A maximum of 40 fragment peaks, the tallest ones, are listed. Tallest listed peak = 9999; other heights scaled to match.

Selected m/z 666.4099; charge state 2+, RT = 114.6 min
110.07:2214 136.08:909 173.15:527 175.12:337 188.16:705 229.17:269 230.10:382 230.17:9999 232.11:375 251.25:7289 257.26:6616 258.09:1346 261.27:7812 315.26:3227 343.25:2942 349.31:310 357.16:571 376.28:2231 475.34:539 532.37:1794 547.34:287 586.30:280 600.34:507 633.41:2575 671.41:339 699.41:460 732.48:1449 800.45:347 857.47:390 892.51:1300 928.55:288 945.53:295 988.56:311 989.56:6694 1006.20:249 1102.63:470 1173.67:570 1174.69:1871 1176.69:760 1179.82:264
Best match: (tmt)-LPC(cam)VTGVK(tmt)
Estimated confidence: 99%
Modifications: a TMT 6/10/11-plex tag on the N-terminus, carbamidomethylation on C3 and a TMT 6/10/11-plex tag on K8
Theoretical neutral mass: 1330.8048 Da
Mass error: +0.3 ppm
Intensity explained: 50%
Bonds covered: 7 of 7
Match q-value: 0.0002
From protein: Alanine--glyoxylate aminotransferase (MGAL_10B003158, A0A8B6DK82)
Protein positions: 348-355
Stretches of unproven order: none
Ion assignments: 230.17 is intact tag; 315.26 is a1; 343.25 is b1; 357.16 is int(PC(cam)V); 376.28 is y1; 475.34 is y2; 532.37 is y3; 600.34 is b3; 633.41 is y4; 671.41 is a4; 699.41 is b4; 732.48 is y5; 857.47 is b6; 892.51 is y6; 989.56 is y7

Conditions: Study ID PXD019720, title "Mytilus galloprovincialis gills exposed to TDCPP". The analysed material came from Mytilus galloprovincialis. Experimental condition: run type: fraction series; material: gills; mixed conditions: control, solvent control (acetone) and TDCPP 10 µg/L at 7 and 28 days; extract: high pH reversed-phase peptide fraction; fraction: fraction 7. Peptides were generated by digestion with trypsin. Instrument = LTQ Orbitrap Elite.